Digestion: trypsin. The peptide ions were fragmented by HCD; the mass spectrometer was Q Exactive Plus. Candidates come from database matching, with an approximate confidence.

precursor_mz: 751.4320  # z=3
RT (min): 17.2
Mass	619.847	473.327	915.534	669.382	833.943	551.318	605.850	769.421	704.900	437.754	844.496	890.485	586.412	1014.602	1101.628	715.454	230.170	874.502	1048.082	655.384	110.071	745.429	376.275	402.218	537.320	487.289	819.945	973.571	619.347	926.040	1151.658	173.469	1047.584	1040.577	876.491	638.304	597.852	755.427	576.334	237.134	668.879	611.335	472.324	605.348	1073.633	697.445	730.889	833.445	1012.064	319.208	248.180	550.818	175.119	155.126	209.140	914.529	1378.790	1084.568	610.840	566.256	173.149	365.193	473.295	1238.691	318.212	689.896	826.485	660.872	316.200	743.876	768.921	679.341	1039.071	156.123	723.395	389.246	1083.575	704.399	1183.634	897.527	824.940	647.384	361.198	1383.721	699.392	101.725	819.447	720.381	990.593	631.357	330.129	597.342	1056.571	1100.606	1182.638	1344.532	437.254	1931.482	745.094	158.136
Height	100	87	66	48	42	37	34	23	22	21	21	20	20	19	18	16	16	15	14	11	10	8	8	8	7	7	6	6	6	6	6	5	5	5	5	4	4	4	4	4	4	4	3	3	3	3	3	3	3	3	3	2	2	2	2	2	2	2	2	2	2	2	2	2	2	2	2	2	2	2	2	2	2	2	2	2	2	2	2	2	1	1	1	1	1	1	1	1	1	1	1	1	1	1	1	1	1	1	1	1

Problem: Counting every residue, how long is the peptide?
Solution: 14 residues in total.

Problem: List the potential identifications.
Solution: [TMT6plex]-GDK[TMT6plex]DVQHVAEELPK[TMT6plex]
P(correct): 99%

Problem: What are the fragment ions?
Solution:
- y1, 376.28
- y2, 473.33
- y3, 586.41
- y4, 715.45
- y5, 844.50
- y6, 915.53
- y7, 1014.60
- y8, 1151.66
- y8++, 576.33
- y10, 1378.79
- y10++, 689.90
- y12++, 926.04
- b2, 402.22
- b4, 874.50
- b4++, 437.75
- b5, 973.57
- b5++, 487.29
- b6, 1101.63
- b6++, 551.32
- b7, 1238.69
- b7++, 619.85
- b8++, 669.38
- b9++, 704.90
- b10++, 769.42
- b11++, 833.94
- b12++, 890.49
- y4-H2O, 697.45
- y5-H2O, 826.49
- y6-H2O, 897.53
- y9-H2O++, 631.36
- b7-H2O++, 610.84
- b7-NH3++, 611.34
- b8-NH3++, 660.87
- b11-H2O++, 824.94
- a6, 1073.63
- parent-H2O+++, 745.43
- int HV-CO, 209.14
- int HV, 237.13
- int AEE, 330.13
- int VQH, 365.19
- immonium H, 110.07
- cleaved tag, 230.17

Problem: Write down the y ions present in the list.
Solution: y1, y2, y3, y4, y5, y6, y7, y8, y10 and y12.

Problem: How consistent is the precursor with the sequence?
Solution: Calculation gives m/z 751.4333, hence an error of -1.7 ppm.

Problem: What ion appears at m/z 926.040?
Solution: Identity of m/z 926.040: y12++ - the last 12 residues (KDVQHVAEELPK), charge 2+.

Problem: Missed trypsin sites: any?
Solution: Missed cleavage count: 1; located after K3.